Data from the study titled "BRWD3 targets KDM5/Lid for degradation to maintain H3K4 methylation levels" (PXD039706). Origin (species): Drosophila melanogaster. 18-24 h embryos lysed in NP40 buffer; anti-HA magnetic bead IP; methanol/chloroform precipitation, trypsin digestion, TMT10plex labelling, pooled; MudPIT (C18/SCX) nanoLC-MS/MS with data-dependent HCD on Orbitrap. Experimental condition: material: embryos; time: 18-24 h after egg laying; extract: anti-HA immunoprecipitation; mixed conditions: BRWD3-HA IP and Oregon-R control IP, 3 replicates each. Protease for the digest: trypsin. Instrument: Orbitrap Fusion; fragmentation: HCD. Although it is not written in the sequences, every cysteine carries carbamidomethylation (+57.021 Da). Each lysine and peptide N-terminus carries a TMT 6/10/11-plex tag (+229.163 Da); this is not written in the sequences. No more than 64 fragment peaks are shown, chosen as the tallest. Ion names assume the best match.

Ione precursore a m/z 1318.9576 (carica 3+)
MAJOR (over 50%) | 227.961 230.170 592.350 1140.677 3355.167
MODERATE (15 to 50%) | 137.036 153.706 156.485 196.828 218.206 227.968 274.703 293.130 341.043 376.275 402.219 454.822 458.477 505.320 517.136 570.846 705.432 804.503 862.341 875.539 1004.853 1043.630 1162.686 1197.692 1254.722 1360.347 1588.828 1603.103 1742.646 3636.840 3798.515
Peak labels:
* 230.170 = whole tag
* 376.275 = y1
* 402.219 = b2
* 505.320 = y2
* 570.846 = y9++
* 592.350 = y3
* 705.432 = y4
* 804.503 = y5
* 875.539 = y6
* 1043.630 = y8
* 1140.677 = y9
* 1197.692 = y10
* 1254.722 = y11
Best candidate: GDSASSGATSSSAGGGNFASGNNNEASEGGPPAAVLSEK (90%)
Formula: C155[13C]8H258N46[15N]2O66; Precursor mass error: -0.2 ppm; Measured neutral mass: 3953.851 Da